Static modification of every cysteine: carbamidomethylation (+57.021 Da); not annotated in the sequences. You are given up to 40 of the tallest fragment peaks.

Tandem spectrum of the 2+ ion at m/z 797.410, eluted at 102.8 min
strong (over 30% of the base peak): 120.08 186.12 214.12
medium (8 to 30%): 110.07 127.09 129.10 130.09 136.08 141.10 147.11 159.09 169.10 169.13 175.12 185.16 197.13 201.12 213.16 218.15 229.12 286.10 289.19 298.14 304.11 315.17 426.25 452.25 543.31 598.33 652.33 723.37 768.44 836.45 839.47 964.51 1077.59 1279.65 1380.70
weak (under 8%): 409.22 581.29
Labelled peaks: 147.11 -> y1, 218.15 -> y2, 289.19 -> y3, 452.25 -> y4, 581.29 -> y5, 652.33 -> y6, 723.37 -> y7, 836.45 -> y8, 964.51 -> y9, 1077.59 -> y10, 1279.65 -> y12, 1380.70 -> y13, 214.12 -> b2, 315.17 -> b3, 129.10 -> y1-H2O, 130.09 -> y1-NH3, 201.12 -> y2-NH3, 298.14 -> b3-NH3, 186.12 -> a2, 229.12 -> internal DL, 286.10 -> internal TSD-H2O, 304.11 -> internal TSD, 136.08 -> Imm-Y
Rank 1: NVTSDLQLAAEYAAK (near certain)
Mods: none; Chemical formula: C69H112N18O25; Monoisotopic mass: 1592.8046 Da; Intensity explained: 67%; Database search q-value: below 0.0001; Protein: Forkhead box K1 (foxk1, A0A8C4H657); Organism: Dicentrarchus labrax; Precursor neutral mass: 1592.805 Da

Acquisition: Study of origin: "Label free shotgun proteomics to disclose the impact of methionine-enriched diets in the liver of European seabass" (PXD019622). Material from Dicentrarchus labrax was analysed. Sample details: material: liver; time: 85 days of feeding. The proteins had been digested by trypsin. Data were collected on Q Exactive.